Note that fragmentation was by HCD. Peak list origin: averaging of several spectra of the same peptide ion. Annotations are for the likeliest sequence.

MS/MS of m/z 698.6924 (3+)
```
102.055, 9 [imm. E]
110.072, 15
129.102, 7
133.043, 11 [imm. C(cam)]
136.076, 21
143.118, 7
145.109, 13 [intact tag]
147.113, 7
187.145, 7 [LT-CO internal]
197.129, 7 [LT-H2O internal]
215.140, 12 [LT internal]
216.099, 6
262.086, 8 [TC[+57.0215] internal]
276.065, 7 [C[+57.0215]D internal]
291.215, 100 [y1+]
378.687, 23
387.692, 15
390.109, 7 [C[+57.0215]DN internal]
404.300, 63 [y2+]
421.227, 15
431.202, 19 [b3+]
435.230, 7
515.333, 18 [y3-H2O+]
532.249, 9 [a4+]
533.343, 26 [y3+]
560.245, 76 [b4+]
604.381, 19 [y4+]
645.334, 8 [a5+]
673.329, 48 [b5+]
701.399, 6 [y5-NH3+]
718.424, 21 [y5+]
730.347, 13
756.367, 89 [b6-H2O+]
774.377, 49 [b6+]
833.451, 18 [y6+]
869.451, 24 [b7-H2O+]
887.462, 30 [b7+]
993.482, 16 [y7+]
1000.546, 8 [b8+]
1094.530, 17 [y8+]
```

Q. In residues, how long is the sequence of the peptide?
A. 16 amino acid residues.

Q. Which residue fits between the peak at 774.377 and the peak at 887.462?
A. The interval measures 113.085 and matches leucine or isoleucine (L/I), residue mass 113.084.

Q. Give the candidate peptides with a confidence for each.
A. [+144.1021]-DGNELTLLTC[+57.0215]DNAEIK[+144.1021] [almost certain, 99%]

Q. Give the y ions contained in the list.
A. y1, y2, y3, y4, y5, y6, y7 and y8.

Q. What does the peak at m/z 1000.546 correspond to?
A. Peak m/z 1000.546 -> b8+: the first 8 residues (DGNELTLL), charge 1+.